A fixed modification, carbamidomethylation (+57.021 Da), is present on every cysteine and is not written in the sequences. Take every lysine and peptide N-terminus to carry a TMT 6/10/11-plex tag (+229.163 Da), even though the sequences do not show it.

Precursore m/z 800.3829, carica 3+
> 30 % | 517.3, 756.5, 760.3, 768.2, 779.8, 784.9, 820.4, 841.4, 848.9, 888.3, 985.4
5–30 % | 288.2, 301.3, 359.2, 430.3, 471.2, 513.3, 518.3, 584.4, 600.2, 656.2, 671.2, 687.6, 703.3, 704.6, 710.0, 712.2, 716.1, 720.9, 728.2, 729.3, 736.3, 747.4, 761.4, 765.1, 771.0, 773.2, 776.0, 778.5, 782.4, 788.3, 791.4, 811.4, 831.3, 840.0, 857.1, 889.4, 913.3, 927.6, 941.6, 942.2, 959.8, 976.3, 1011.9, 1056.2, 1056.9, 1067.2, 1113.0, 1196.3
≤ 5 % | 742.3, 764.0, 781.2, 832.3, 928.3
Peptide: APDAQEPEEDEAGAGWSAALR
Assignment confidence: 0.99
Mods: only the fixed ones
Theoretical neutral mass: 2398.1240 Da
Backbone bonds with an ion: 15 of 20
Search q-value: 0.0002
Source protein: PiggyBac transposable element-derived protein 5 (PGBD5, Q8N414)
Position in protein: 79-99
Neutral mass: 2398.127 Da
Explained peaks:
mz,ion
288.2,y2
301.3,b1
359.2,y3
430.3,y4
471.2,y10-H2O(2+)
513.3,b3
517.3,y5
518.3,y5 iso1
584.4,b4
656.2,b10(2+)
703.3,y6
712.2,b5 or b11-H2O(2+)
720.9,b11(2+)
742.3,y7-H2O
747.4,b12-H2O(2+)
756.5,b12(2+)
760.3,y7
761.4,y7 iso1
771.0,y15-H2O(2+)
776.0,b13-H2O(2+)
779.8,y15(2+)
784.9,b13(2+)
811.4,b14-H2O(2+)
820.4,b14(2+)
831.3,y8
832.3,y8 iso1
840.0,b15-H2O(2+)
841.4,b6
848.9,b15(2+)
888.3,y9
889.4,y9 iso1
942.2,b16(2+)
985.4,b17(2+)
1011.9,b18-H2O(2+)
1056.9,b19(2+)
1113.0,b20(2+)

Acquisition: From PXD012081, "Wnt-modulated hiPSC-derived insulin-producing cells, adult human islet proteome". Sample species: Homo sapiens. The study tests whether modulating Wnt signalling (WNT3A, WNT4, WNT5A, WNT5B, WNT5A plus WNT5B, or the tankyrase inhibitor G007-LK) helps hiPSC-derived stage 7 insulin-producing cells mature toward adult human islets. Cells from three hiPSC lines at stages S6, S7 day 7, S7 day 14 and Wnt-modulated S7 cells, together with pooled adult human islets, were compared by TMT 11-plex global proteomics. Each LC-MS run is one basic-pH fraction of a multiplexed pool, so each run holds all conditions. Sample conditions: run type: fraction series; material: hiPSC-derived pancreatic endocrine cells and adult pancreatic islets (mixed in TMT pool); extract: basic pH reversed-phase peptide fraction. Digestion protease: trypsin. Spectra were acquired by CID fragmentation; the instrument was Orbitrap Fusion. Expect fragment mass errors of up to 0.5 m/z.